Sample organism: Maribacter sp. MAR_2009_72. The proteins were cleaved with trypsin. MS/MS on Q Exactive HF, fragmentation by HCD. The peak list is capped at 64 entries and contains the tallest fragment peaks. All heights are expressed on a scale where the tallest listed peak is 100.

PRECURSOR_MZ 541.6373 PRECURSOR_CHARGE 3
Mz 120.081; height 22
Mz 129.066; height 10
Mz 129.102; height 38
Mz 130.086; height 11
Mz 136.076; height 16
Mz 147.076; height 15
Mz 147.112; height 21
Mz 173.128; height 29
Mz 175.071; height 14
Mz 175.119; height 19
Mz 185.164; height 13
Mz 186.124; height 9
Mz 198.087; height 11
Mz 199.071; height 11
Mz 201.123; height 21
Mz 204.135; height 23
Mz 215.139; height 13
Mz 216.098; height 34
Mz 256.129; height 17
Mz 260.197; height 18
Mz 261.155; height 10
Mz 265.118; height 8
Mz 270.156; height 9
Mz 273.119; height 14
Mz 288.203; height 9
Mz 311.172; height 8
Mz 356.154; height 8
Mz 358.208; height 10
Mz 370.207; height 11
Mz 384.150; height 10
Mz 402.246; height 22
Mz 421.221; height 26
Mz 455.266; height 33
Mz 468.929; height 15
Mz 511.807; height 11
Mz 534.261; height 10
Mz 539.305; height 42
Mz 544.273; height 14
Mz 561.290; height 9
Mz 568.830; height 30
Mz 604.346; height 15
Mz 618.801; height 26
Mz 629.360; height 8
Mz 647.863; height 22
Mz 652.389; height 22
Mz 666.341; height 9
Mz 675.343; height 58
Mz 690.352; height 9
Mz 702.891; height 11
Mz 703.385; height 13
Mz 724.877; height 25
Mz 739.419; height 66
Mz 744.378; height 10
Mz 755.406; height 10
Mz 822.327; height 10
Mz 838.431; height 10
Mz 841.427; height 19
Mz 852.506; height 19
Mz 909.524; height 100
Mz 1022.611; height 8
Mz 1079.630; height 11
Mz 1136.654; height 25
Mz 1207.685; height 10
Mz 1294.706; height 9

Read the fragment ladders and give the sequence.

In neutral form, the 3+ precursor at m/z 541.6373 has a mass of 1621.890 Da.

y series read C-terminus first; origin at water plus a proton (19.018):
y1 175.119: +156.101 = R
y2 288.203: +113.084 = L/I
y3 402.246: +114.043 = N
y4 539.305: +137.059 = H
y5 652.389: +113.084 = L/I
y6 739.419: +87.030 = S
y7 852.506: +113.087 = L/I
y8 909.524: +57.018 = G
y9 1022.611: +113.087 = L/I
y10 1079.630: +57.019 = G
y11 1136.654: +57.024 = G
y12 1207.685: +71.031 = A
y13 1294.706: +87.021 = S
Last y -> MH+ (whole peptide): 328.19 = a gap, not read here

From the N-terminus, the b series, with one proton (1.007) as its origin:
b2 201.123: +200.116 = a gap that could be L/I + S, or T + V
b 544.273: +343.150 = a gap, not read here

b 201.123 plus y 1294.706 differs from the neutral mass plus two protons by 128.08 = Q

Partial sequence: [200.116]QSAGGLGLSLHNLR. L stands for leucine or isoleucine, which have the same mass.

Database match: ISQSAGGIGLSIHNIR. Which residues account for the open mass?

IS accounts for the 200.116 gap (calc. 200.116).
Peptide mass: 1621.890 Da (calculated).

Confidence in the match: 99%
Fragment assignments: internal AG 129.066, a2 173.128, y1 175.119, internal SQ-H2O 198.087, b2 201.123, internal SQ 216.098, y4 2+ 270.156, internal SAGG 273.119, y2 288.203, b3-H2O 311.172, y3 402.246, y8 2+ 455.266, y9 2+ 511.807, y4 539.305, b6 544.273, y11 2+ 568.830, y12 2+ 604.346, y13 2+ 647.863, y5 652.389, y14-H2O 2+ 702.891, y14-NH3 2+ 703.385, y6 739.419, y15 2+ 755.406, y7 852.506, y8 909.524, y9 1022.611, y10 1079.630, y11 1136.654, y12 1207.685, y13 1294.706